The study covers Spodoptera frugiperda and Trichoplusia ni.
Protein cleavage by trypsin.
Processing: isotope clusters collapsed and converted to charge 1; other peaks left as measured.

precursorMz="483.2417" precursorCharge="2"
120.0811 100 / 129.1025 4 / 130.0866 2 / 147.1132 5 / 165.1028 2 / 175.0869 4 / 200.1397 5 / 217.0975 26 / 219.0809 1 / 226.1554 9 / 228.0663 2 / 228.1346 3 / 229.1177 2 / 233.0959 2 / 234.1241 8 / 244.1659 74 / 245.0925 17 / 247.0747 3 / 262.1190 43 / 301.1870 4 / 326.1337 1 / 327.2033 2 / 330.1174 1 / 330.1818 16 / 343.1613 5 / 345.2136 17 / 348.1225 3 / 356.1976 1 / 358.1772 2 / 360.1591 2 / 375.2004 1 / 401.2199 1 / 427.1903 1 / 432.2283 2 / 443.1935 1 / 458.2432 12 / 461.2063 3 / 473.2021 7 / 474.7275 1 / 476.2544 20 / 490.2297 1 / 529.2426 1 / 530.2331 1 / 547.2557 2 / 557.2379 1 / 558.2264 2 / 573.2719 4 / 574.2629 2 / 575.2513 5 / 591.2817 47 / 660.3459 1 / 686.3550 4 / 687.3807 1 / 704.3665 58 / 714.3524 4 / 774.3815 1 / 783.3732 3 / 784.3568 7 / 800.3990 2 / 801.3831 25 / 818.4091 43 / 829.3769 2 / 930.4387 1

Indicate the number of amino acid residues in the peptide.
Number of residues: 8.

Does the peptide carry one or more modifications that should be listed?
No, none to report.

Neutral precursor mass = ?
By the relation M = (m/z − 1.00728) × 2, M is 964.469 Da.

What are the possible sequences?
FNIDMTPK
Confidence: 99%

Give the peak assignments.
120.0811 (F immonium), 129.1025 (y1-H2O), 130.0866 (y1-NH3), 147.1132 (y1), 200.1397 (int. NI-CO), 219.0809 (int. DM-CO), 226.1554 (y2-H2O), 228.1346 (int. NI), 229.1177 (int. ID), 233.0959 (int. MT), 234.1241 (a2), 244.1659 (y2), 245.0925 (b2-NH3), 247.0747 (int. DM), 262.1190 (b2), 327.2033 (y3-H2O), 343.1613 (int. NID), 345.2136 (y3), 348.1225 (int. DMT), 358.1772 (b3-NH3), 360.1591 (int. IDM), 375.2004 (b3), 458.2432 (y4-H2O), 461.2063 (int. IDMT), 473.2021 (b4-NH3), 474.7275 (p-NH3^2), 476.2544 (y4), 490.2297 (b4), 573.2719 (y5-H2O), 591.2817 (y5), 686.3550 (y6-H2O), 704.3665 (y6), 800.3990 (y7-H2O), 801.3831 (y7-NH3), 818.4091 (y7)